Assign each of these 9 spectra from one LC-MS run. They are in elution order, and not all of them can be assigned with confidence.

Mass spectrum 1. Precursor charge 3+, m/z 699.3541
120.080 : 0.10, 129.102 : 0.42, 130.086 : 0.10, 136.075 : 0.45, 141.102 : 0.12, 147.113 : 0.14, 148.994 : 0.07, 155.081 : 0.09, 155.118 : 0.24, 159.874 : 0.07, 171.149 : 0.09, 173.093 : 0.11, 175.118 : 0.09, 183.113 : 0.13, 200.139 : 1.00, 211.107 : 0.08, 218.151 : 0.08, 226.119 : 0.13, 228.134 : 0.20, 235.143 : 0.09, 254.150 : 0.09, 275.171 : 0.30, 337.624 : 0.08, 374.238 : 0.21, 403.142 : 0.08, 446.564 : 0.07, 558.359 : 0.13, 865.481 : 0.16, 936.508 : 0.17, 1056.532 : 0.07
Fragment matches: y1+ +K at 147.113, y2+ +A at 218.151, y3+ +G at 275.171, y4+ +V at 374.238, y6+ +AL at 558.359, y9+ +GSY at 865.481, y10+ +A at 936.508, b2+ +NI at 228.134, y1-H2O+ at 129.102, y1-NH3+ at 130.086, b2-NH3+ at 211.107, a2+ at 200.139, int TA-H2O at 155.081, int TA at 173.093, int GTED at 403.142, immonium Y at 136.075
Sequences that fit:
  NIGTEDKTETAAGSYALVGAK: 90%

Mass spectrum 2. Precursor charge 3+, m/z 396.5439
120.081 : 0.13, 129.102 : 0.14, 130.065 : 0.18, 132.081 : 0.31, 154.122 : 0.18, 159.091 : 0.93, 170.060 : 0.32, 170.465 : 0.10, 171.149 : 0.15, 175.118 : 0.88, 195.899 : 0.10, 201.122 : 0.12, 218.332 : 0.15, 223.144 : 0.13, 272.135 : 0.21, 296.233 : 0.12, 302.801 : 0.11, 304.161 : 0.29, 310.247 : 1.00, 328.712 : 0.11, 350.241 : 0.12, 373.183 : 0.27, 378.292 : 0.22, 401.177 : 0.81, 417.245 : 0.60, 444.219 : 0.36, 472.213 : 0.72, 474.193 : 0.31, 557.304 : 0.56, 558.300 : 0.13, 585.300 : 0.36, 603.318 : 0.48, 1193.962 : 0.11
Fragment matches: y1+ +R at 175.118, y2+ +E at 304.161, y3+ +I at 417.245, y4+ +W at 603.318, b2+ +RD at 272.135, b3+ +E at 401.177, b4+ +A at 472.213, b5+ +L at 585.300, a3+ at 373.183, a4+ at 444.219, a5+ at 557.304, immonium W at 159.091
Sequences that fit:
  RDEALWIER: 99%

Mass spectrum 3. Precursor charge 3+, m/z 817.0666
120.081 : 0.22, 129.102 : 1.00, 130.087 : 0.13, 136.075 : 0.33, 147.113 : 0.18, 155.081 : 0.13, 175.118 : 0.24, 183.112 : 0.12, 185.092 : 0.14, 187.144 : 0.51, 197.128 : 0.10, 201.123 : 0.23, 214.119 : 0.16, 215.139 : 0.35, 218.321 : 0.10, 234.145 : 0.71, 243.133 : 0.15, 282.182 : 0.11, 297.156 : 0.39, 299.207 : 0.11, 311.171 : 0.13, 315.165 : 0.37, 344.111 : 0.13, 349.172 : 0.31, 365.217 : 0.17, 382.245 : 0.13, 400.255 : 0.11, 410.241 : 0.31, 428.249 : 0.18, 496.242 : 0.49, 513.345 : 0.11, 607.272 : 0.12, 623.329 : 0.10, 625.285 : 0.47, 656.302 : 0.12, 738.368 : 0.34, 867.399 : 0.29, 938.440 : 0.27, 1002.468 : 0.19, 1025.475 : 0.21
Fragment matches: y1+ +K at 147.113, y2+ +S at 234.145, y3+ +D at 349.172, y4+ +F at 496.242, y5+ +E at 625.285, y6+ +I at 738.368, y7+ +E at 867.399, y8+ +A at 938.440, y9+ +S at 1025.475, b3+ +GGV at 214.119, b4+ +T at 315.165, b5+ +L at 428.249, y1-H2O+ at 129.102, y1-NH3+ at 130.087, y5-H2O+ at 607.272, y20-H2O++ at 1002.468, b4-H2O+ at 297.156, b5-H2O+ at 410.241, a5+ at 400.255, int GP at 155.081, int VT-H2O at 183.112, int PS at 185.092, int TL-CO at 187.144, int TL-H2O at 197.128, int VT at 201.123, int TL at 215.139, int EI at 243.133, int IKG at 299.207, immonium F at 120.081
Sequences that fit:
  GGVTLIKGPSGNDGGNSAEIEFDSK: 99%

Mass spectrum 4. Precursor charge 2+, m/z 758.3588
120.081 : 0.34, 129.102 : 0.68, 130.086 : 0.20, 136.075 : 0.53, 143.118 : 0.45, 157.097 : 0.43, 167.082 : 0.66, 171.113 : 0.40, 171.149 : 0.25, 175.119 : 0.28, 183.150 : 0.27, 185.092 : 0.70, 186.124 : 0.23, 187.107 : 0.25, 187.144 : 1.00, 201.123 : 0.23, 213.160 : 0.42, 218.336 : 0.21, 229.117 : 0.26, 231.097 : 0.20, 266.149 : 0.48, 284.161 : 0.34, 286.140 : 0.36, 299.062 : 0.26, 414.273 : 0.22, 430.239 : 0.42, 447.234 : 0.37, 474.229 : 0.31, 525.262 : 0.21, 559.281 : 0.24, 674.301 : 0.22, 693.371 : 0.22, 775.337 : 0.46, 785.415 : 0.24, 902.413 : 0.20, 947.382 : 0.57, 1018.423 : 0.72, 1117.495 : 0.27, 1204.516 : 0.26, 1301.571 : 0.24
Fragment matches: y2+ +PD at 231.097, y4+ +RS at 474.229, y6+ +WD at 775.337, y8+ +GD at 947.382, y9+ +A at 1018.423, y10+ +V at 1117.495, y11+ +S at 1204.516, y12+ +P at 1301.571, a2+ at 187.144, int PSV-H2O at 266.149, int PSV at 284.161
Sequences that fit:
  TIPSVAGDWDRSPD: 99%

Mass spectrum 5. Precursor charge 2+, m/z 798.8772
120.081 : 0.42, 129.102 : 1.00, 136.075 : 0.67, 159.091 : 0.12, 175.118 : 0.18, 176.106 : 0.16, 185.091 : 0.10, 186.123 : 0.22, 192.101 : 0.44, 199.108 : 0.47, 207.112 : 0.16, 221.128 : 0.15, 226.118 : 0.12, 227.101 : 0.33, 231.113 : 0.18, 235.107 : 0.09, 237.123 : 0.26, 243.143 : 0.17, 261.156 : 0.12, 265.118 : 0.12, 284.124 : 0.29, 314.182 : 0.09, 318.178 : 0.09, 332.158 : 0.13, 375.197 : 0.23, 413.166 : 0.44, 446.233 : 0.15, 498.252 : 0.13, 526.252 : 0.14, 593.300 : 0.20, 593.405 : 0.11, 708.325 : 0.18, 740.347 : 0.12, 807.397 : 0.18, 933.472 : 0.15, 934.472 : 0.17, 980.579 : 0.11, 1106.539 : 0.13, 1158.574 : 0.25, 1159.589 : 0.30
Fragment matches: y2+ +KN at 261.156, y3+ +G at 318.178, y4+ +G at 375.197, y5+ +A at 446.233, y6+ +F at 593.300, y7+ +D at 708.325, y8+ +V at 807.397, y11+ +GEI at 1106.539, b2+ +YT at 265.118, y2-H2O+ at 243.143, a2+ at 237.123, int PEG at 284.124, int AGGK at 314.182, int PEGE at 413.166, int PEGEI at 526.252, immonium F at 120.081, immonium Y at 136.075
Sequences that fit:
  YTPEGEIVDFAGGKN: 99%

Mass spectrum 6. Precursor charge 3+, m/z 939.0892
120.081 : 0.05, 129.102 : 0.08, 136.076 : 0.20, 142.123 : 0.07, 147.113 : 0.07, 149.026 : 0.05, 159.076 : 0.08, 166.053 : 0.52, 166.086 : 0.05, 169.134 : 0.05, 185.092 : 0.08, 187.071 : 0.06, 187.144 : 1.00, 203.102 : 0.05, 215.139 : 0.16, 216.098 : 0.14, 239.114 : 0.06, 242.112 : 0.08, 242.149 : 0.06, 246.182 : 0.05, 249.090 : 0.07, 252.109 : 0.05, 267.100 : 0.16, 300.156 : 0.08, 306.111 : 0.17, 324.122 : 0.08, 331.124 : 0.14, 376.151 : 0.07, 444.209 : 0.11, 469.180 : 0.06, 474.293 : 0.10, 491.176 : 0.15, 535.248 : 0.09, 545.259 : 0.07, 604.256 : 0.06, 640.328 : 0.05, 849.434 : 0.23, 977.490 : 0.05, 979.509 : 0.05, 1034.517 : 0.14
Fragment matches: y1+ +M(ox) at 166.053, y2+ +T at 267.100, y3+ +G at 324.122, b2+ +TI at 215.139, b5+ +NTD at 545.259, y2-CH4SO+ at 203.102, y2-H2O+ at 249.090, y3-H2O+ at 306.111, b6-H2O+ at 640.328, a2+ at 187.144, int GT at 159.076, int GE at 187.071, int NT at 216.098, int TH at 239.114, int HN at 252.109, int NTD at 331.124, int INTD at 444.209, immonium Y at 136.076
Sequences that fit:
  TINTDIIHAGEGYAEYDTHNLYGTM(ox): 90%

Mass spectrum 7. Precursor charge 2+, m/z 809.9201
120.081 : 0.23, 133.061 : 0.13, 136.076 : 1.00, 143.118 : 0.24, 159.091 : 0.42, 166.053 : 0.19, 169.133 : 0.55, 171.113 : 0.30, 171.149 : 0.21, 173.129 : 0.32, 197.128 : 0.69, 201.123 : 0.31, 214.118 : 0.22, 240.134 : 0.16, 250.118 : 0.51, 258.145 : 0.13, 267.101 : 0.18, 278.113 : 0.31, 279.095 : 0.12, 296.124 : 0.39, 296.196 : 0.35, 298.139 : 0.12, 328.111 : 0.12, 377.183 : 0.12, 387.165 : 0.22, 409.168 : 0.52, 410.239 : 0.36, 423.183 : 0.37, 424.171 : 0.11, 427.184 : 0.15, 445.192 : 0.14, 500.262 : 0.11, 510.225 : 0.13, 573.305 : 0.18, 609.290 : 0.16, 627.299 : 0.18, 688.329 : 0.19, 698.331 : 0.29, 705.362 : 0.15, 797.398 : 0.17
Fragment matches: y1+ +N at 133.061, y2+ +Y at 296.124, y6+ at 705.362, b2+ +AV at 171.113, b3+ +S at 258.145, y2-H2O+ at 278.113, y2-NH3+ at 279.095, y6-NH3+ at 688.329, b3-H2O+ at 240.134, b7-H2O+ at 698.331, b8-H2O+ at 797.398, a2+ at 143.118, int VVP at 296.196, int VNY at 377.183, int PVVN at 410.239, int SLED at 445.192, int PVVNY at 573.305, immonium Y at 136.076
Sequences that fit:
  AVSLEDTVVPVVNYN: 90%

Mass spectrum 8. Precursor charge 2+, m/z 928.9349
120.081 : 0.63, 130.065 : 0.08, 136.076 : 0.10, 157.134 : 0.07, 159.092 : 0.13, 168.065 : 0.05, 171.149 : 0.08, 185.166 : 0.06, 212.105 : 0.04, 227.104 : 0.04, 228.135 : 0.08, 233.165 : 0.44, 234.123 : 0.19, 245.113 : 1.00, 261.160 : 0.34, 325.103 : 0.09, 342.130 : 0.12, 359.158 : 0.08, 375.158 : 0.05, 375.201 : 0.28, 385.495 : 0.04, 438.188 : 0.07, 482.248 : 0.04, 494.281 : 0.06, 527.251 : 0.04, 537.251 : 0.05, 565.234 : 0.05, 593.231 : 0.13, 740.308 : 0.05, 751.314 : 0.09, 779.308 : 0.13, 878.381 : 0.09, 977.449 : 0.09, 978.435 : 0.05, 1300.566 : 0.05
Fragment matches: y2+ +PE at 245.113, y3+ +N at 359.158, b2+ +FL at 261.160, b3+ +N at 375.201, b8+ at 977.449, b10+ +HW at 1300.566, y2-H2O+ at 227.104, y3-NH3+ at 342.130, a2+ at 233.165, int NP at 212.105, int LN at 228.135, int NHW at 438.188, int PDENH at 593.231, int PDENHW at 779.308, immonium F at 120.081, immonium W at 159.092
Sequences that fit:
  FLNFPDENHWVVNPE: 85%

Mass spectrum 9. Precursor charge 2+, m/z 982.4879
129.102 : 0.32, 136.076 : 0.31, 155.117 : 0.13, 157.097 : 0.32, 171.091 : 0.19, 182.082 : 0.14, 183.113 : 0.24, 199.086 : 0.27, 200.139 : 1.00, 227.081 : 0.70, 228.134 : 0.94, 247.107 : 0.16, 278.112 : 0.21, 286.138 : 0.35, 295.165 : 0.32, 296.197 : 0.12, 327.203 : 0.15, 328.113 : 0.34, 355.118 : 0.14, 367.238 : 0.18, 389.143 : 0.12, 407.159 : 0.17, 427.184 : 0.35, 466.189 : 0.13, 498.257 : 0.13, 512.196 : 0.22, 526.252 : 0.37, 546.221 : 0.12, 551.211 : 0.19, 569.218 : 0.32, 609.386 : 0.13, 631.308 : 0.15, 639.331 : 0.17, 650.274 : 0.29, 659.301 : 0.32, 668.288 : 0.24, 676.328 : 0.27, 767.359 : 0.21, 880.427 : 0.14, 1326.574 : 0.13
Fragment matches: y1+ +Y at 182.082, y2+ +L at 295.165, b2+ +GV at 157.097, b3+ +E at 286.138, b6+ +YNI at 676.328, b5-NH3+ at 546.221, b6-NH3+ at 659.301, b13-NH3+ at 1326.574, a2+ at 129.102, int VIN at 327.203, int PDD at 328.113, int EYN-H2O at 389.143, int EYN at 407.159, int PDDV at 427.184, int PSPDD at 512.196, int PDDVV at 526.252, int PDDVVI at 639.331, immonium Y at 136.076
Sequences that fit:
  GVEYNIGPSPDDVVINLY: 80%

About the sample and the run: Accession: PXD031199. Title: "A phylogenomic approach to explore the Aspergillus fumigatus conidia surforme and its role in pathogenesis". Sample conditions: material: conidial surface peptides (trypsin shaving); medium: potato dextrose agar. Proteins were digested with trypsin. Spectra from Q Exactive HF.